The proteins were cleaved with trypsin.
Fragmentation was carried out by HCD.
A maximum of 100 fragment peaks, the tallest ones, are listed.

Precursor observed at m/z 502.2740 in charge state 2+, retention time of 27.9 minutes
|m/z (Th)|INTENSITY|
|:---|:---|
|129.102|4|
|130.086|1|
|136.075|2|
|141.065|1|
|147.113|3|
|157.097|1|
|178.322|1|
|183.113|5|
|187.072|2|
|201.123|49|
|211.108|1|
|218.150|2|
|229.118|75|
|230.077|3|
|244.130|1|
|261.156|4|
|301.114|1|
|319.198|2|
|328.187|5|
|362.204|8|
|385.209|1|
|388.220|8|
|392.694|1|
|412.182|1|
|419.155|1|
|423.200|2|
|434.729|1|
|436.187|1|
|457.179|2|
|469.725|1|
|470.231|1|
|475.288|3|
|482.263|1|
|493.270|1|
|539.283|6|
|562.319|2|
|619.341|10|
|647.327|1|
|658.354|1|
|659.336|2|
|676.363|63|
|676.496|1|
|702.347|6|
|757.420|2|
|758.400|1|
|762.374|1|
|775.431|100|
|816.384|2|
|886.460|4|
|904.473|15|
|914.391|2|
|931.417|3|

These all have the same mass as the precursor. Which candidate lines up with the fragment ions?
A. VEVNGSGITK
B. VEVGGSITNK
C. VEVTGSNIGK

Select B (VEVGGSITNK). Matched b and y ions per candidate: 8 for A, 13 for B and 7 for C.

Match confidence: firm, 99%
Fragment annotation: y(1) at 147.11, y(2) at 261.16, y(3) at 362.20, y(4) at 475.29, y(5) at 562.32, y(6) at 619.34, y(7) at 676.36, y(8) at 775.43, y(8)(2+) at 388.22, y(9) at 904.47, b(2) at 229.12, b(3) at 328.19, b(4) at 385.21, y(1)-H2O at 129.10, y(1)-NH3 at 130.09, y(2)-NH3 at 244.13, y(7)-H2O at 658.35, y(7)-NH3 at 659.34, y(8)-H2O at 757.42, y(8)-NH3 at 758.40, y(9)-H2O at 886.46, b(2)-H2O at 211.11, a(2) at 201.12, precursor-H2O(2+) at 493.27, internal-VG at 157.10